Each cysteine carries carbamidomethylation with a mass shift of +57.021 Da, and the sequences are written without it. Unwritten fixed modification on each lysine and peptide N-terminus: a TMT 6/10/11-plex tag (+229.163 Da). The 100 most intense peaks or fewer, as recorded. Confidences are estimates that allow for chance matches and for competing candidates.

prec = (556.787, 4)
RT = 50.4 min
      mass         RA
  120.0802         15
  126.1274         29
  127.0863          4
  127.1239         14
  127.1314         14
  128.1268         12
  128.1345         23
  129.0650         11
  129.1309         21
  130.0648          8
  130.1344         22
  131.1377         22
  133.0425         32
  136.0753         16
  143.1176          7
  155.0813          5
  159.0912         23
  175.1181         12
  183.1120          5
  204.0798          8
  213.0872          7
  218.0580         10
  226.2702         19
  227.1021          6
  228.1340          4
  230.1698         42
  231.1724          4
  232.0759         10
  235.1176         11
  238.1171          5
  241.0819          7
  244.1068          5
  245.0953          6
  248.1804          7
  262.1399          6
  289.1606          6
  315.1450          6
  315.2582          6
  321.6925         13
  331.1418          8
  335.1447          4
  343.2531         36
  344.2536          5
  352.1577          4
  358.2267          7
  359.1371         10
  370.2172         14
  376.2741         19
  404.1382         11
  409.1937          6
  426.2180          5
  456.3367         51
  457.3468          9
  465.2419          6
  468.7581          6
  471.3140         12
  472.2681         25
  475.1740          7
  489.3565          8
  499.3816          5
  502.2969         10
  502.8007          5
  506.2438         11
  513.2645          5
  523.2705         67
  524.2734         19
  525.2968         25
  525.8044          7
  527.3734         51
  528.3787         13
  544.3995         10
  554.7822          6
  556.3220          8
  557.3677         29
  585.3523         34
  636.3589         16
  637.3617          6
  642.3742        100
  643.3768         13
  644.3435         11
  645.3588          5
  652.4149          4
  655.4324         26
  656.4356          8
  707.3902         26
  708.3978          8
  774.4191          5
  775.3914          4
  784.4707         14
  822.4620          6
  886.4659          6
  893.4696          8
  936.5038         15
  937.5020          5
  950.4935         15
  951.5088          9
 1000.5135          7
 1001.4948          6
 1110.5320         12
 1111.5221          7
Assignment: LLAQECAVCGWALPHNR, near certain
PTMs: only the fixed ones
Formula: C94[13C]4H155N28[15N]O26S2
Monoisotopic mass: 2223.1244 Da
Matched intensity: 53%
Backbone bonds with an ion: 14 of 16
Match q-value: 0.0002
From protein: E3 ubiquitin-protein ligase RNF31 (RNF31, Q96EP0)
Precursor neutral mass: 2223.119 Da
Identified fragments: 175.12 [y1 +R], 289.16 [y2 +N], 426.22 [y3 +H], 523.27 [y4 +P], 262.14 [y4(2+)], 636.36 [y5 +L], 707.39 [y6 +A], 893.47 [y7 +W], 950.49 [y8 +G], 1110.53 [y9 +C], 343.25 [b1 +L], 456.34 [b2 +L], 527.37 [b3 +A], 655.43 [b4 +Q], 784.47 [b5 +E], 409.19 [y3-NH3], 506.24 [y4-NH3], 315.26 [a1], 499.38 [a3], 315.15 [int(GWA)], 331.14 [int(CAV)], 404.14 [int(CGW)], 475.17 [int(CGWA)], 133.04 [imm C(cam)], 159.09 [imm W], 230.17 [whole tag], 126.13 [tag reporter], 127.12 [tag reporter], 127.13 [tag reporter], 128.13 [tag reporter], 128.13 [tag reporter], 129.13 [tag reporter], 130.13 [tag reporter], 131.14 [tag reporter], 231.17 [whole tag iso1], 344.25 [b1 iso1], 524.27 [y4 iso1], 528.38 [b3 iso1], 637.36 [y5 iso1], 656.44 [b4 iso1], 708.40 [y6 iso1]

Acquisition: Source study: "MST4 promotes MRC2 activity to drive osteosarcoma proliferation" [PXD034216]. The sample comes from Homo sapiens. Sample details: strain: SaOS-2; material: osteosarcoma cells; tmt mix: MST4 overexpression and empty vector control, three replicates each. Proteolysis was carried out with trypsin. Instrument: Orbitrap Fusion, HCD.